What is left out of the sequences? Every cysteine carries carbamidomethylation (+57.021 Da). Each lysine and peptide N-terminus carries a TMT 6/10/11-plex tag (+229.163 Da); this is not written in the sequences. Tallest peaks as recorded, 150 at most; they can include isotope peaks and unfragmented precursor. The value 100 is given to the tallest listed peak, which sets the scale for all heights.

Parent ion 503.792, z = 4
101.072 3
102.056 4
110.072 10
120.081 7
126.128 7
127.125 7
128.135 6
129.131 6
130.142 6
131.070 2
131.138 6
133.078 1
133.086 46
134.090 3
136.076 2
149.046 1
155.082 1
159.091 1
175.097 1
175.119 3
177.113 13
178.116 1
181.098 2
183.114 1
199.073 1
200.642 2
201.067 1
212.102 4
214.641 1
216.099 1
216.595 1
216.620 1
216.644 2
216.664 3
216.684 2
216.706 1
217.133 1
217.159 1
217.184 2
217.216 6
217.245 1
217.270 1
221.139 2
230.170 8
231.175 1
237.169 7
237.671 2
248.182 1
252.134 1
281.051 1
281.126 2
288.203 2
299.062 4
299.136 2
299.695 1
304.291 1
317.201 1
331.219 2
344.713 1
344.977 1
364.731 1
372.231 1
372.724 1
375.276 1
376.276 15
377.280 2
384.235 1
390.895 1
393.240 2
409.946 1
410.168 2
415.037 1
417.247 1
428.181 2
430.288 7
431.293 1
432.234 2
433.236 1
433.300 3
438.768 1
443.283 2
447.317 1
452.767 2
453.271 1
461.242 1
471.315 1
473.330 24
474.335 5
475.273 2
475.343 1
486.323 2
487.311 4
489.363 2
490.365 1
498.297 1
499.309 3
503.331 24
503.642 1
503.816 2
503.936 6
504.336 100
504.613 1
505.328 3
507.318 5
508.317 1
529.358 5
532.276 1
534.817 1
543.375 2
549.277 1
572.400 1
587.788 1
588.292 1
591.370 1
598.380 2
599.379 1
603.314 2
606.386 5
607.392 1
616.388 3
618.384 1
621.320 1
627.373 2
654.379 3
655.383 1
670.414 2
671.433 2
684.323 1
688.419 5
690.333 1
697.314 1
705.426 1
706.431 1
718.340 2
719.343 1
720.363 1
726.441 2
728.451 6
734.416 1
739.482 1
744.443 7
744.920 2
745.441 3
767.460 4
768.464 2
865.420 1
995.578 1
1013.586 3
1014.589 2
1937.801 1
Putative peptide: SLVSQPTAPNSEVPK 0.99
PTMs: only the fixed ones | Formula: C83[13C]8H152N20[15N]2O28 | Calculated monoisotopic mass: 2011.1356 Da | Bonds covered: 9 of 14 | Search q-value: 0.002 | Protein match: FERM, ARHGEF and pleckstrin domain-containing protein 1 (Farp1, F1LYQ8) | Species: Rattus norvegicus | Precursor neutral mass: 2011.139 Da | Order not fixed by the main ion series: P6-A8, P9-E12
Peak assignments: 101.072 imm Q, 102.056 imm E, 126.128 tag reporter, 127.125 tag reporter, 128.135 tag reporter, 129.131 tag reporter, 130.142 tag reporter, 131.138 tag reporter, 230.170 whole tag, 231.175 whole tag iso1, 237.169 y2++, 237.671 y2++ iso1, 281.126 int(PNS-H2O), 299.136 int(PNS), 317.201 b1+, 376.276 y1+, 377.280 y1+ iso1, 428.181 int(PNSE), 430.288 b2+, 431.293 b2+ iso1, 473.330 y2+, 474.335 y2+ iso1, 475.343 y2+ iso2, 529.358 b3+, 572.400 y3+, 598.380 b4-H2O+, 599.379 b4-H2O+ iso1, 616.388 b4+, 726.441 b5-H2O+, 744.443 b5+, 745.441 b5+ iso1, 995.578 b8-H2O+, 1013.586 b8+, 1014.589 b8+ iso1

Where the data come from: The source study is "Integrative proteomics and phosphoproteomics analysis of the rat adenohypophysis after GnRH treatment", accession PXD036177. Derived from Rattus norvegicus. Experimental condition: material: adenohypophysis; multiplexed conditions: negative control and GnRH (gonadorelin) treated. The digesting enzyme was trypsin. MS2 spectra: HCD, acquired on Q Exactive HF.